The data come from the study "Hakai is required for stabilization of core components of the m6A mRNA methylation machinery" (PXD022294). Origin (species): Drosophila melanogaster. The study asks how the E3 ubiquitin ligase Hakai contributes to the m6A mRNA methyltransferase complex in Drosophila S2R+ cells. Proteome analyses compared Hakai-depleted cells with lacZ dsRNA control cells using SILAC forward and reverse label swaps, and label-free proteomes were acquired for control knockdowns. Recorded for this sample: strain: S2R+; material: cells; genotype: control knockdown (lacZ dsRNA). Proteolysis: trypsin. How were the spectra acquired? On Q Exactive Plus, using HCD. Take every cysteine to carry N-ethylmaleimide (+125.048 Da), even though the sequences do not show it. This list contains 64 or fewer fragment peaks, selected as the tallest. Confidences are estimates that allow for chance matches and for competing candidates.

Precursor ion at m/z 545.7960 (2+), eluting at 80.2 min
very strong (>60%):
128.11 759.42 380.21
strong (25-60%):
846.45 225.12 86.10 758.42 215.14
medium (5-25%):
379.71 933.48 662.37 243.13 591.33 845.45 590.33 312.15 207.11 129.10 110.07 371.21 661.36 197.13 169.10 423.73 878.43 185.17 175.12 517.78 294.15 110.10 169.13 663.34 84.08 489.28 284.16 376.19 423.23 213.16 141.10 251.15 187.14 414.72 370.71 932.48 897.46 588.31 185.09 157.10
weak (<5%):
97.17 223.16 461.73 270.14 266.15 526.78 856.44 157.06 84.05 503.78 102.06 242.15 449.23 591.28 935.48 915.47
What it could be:
1) IVNTPYEVR [moderate]
Measured neutral mass: 1089.577 Da
Ion assignments: 84.05 -> E-H2O immonium | 86.10 -> L/I immonium | 102.06 -> E immonium | 175.12 -> y1 | 185.17 -> a2 | 213.16 -> b2 | 663.34 -> y5 | 878.43 -> y7